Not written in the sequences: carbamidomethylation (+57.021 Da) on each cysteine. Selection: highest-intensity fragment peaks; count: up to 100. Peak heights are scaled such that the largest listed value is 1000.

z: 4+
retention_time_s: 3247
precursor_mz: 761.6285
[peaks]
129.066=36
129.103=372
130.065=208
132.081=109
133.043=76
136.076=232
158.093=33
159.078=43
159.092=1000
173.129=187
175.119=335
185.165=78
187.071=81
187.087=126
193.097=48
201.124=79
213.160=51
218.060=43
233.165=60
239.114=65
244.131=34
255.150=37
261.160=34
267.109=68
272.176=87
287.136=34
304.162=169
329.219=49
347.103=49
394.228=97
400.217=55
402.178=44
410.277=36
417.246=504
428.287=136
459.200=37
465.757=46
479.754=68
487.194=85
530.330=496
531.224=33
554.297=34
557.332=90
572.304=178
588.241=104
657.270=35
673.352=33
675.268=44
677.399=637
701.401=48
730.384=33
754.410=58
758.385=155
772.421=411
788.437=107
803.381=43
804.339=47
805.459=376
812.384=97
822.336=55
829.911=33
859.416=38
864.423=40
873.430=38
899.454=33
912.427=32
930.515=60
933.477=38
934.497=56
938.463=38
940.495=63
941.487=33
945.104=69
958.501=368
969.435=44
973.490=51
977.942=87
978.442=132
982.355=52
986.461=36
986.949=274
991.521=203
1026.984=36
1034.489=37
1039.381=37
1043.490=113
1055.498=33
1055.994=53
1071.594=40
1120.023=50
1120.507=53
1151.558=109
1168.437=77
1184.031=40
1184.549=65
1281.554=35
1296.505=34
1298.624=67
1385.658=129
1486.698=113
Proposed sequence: SLKVESGAWIGYEHTSFCGQ(deam)QFILER
Confidence in the match: confident, 98%
Calculated mass: 3042.4546 Da
Error: +10.0 ppm
Share of listed intensity explained: 74%
Backbone bonds with an ion: 20 of 25
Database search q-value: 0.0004
Measured neutral mass: 3042.485 Da
Order taken from the database: S1-L2, S6-A8, G11-E13
Fragment annotation:
internal GA	129.066
imm C(cam)	133.043
imm Y	136.076
y1-NH3	158.093
internal GQ(deam)-CO	159.078
imm W	159.092
a2	173.129
y1	175.119
internal GQ(deam)	187.071
b2	201.124
internal CG	218.060
internal FI-CO	233.165
internal HT	239.114
internal FI	261.160
internal EH	267.109
y2-NH3	287.136
y2	304.162
b3	329.219
internal CGQ(deam)	347.103
y6-H2O++	394.228
y3-NH3	400.217
internal SGAW	402.178
b4-H2O	410.277
y3	417.246
b4	428.287
b9++	479.754
internal GYEH	487.194
y4	530.330
internal YEHT	531.224
b5	557.332
y5	677.399
b8-H2O	754.410
b8	772.421
y6-NH3	788.437
y13-H2O++	803.381
y6	805.459
y13++	812.384
b15++	829.911
b16-H2O++	864.423
b16++	873.430
y7	934.497
b9-H2O	940.495
b9	958.501
y16-H2O++	977.942
y16-NH3++	978.442
y16++	986.949
y8	991.521
b18++	1026.984
y17-H2O++	1034.489
y17++	1043.490
b19++	1055.498
b19++ isotope	1055.994
b10	1071.594
y9	1151.558
b21++	1184.031
y10	1298.624
y11	1385.658
y12	1486.698

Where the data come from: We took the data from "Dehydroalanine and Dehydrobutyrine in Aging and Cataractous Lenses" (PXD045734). Organism of origin: Homo sapiens. The sample: material: lens fiber cells; extract: urea-insoluble fraction; lens region: outer nucleus. Protease: trypsin. The instrument in this experiment was Q Exactive; ions were fragmented by HCD.